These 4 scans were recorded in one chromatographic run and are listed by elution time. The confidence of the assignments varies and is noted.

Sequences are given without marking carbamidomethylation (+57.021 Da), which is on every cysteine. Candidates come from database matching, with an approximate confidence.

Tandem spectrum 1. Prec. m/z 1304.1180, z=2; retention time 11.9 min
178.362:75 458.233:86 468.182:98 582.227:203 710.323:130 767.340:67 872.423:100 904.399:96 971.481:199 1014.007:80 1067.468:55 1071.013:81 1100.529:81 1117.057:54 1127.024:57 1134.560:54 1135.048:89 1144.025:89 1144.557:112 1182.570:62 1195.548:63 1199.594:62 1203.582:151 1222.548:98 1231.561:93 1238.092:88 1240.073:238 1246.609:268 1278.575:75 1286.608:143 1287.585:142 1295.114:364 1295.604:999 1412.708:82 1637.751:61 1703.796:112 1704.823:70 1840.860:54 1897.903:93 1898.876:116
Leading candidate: NSHQ[+0.9840]NKGHYQNVVEVREEHSSK
Confidence: low
Not ruled out: N[+0.9840]SHQNKGHYQNVVEVREEHSSK, very low; NSHQN[+0.9840]KGHYQNVVEVREEHSSK, very low
These differ only in where the modification sits.
Interpreted peaks (best match): y4 at 458.23, b4 at 468.18, b5 at 582.23, b6 at 710.32, b7 at 767.34, y7 at 872.42, b8 at 904.40, y8 at 971.48, b9 at 1067.47, y9 at 1100.53, y19^2 at 1135.05, b19^2 at 1144.03, y10-17 at 1182.57, y10 at 1199.59, y20^2 at 1203.58, b21-17^2 at 1222.55, y21-18^2 at 1238.09, precursor-18^2 at 1295.11, precursor-17^2 at 1295.60, y12 at 1412.71, y15 at 1840.86, y16 at 1897.90

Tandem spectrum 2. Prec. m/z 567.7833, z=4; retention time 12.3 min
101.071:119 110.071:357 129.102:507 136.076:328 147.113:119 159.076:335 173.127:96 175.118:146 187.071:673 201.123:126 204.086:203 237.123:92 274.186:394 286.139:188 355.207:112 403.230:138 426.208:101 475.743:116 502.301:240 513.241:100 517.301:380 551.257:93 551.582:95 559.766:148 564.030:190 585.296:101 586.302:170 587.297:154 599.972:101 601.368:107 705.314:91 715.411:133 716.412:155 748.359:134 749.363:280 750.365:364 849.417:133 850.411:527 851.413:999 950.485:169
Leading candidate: ETKNSHQN[+0.9840]KGHYQNVVEVR
Confidence: very low
Not ruled out: ETKN[+0.9840]SHQNKGHYQNVVEVR, very low; ETKNSHQ[+0.9840]NKGHYQNVVEVR, very low; ETKNSHQNKGHYQ[+0.9840]NVVEVR, very low
These differ only in where the modification sits.
Interpreted peaks (best match): imm Q at 101.07, imm H at 110.07, imm Y at 136.08, y1 at 175.12, b4^2 at 237.12, y2 at 274.19, y3 at 403.23, y4 at 502.30, y5 at 601.37, y6 at 715.41

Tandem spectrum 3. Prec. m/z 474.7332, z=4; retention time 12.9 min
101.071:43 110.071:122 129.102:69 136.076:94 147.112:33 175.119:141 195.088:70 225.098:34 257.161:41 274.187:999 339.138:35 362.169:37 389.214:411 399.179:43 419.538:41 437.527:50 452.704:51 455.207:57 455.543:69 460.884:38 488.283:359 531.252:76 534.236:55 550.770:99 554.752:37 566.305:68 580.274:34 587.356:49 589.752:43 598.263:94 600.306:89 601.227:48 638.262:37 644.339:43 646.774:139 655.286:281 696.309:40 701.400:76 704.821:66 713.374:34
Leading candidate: NSHQN[+0.9840]KGHYQNVVDVR
Confidence: low
Not ruled out: N[+0.9840]SHQNKGHYQNVVDVR, very low; NSHQ[+0.9840]NKGHYQNVVDVR, very low
These differ only in where the modification sits.
Interpreted peaks (best match): imm Q at 101.07, imm H at 110.07, imm Y at 136.08, y1 at 175.12, GH internal at 195.09, b4-18^2 at 225.10, y2-17 at 257.16, y2 at 274.19, b3 at 339.14, y3 at 389.21, b10^3 at 399.18, b8^2 at 452.70, y4 at 488.28, b9^2 at 534.24, y5 at 587.36, b10-17^2 at 589.75, b10^2 at 598.26, b11-17^2 at 646.77, b11^2 at 655.29, b12-17^2 at 696.31, y6 at 701.40, b12^2 at 704.82

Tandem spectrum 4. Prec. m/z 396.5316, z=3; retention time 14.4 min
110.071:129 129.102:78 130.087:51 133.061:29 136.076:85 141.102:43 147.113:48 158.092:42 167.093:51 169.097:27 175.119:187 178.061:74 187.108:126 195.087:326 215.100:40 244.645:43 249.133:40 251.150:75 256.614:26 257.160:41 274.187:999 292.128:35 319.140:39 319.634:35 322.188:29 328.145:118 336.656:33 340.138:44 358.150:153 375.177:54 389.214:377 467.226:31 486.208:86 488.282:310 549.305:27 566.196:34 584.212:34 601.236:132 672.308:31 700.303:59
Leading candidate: GHYQN[+0.9840]VVDVR
Confidence: fairly high
Interpreted peaks: imm H at 110.07, imm Y at 136.08, y1-17 at 158.09, a2 at 167.09, y1 at 175.12, N[+0.9840]V-28 internal at 187.11, b2 at 195.09, N[+0.9840]V internal at 215.10, y4^2 at 244.65, y2-17 at 257.16, y2 at 274.19, YQ internal at 292.13, b3-18 at 340.14, b3 at 358.15, y3 at 389.21, b4 at 486.21, y4 at 488.28, b5-17 at 584.21, b5 at 601.24, a6 at 672.31, b6 at 700.30

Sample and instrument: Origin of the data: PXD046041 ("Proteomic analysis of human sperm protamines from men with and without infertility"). Organism of origin: Homo sapiens. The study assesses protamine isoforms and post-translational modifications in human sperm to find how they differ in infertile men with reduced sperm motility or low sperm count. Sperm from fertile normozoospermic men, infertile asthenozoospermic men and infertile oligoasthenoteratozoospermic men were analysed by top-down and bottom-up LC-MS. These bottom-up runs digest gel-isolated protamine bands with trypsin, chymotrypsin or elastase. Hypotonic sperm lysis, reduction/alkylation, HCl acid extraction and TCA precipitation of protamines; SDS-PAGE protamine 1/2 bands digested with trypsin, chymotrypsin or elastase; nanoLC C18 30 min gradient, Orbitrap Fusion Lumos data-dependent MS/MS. Sample conditions: material: sperm; extract: acid-extracted protamines, gel bands of protamine 1 and 2. Protease used: trypsin. Instrument of acquisition: Orbitrap Fusion Lumos.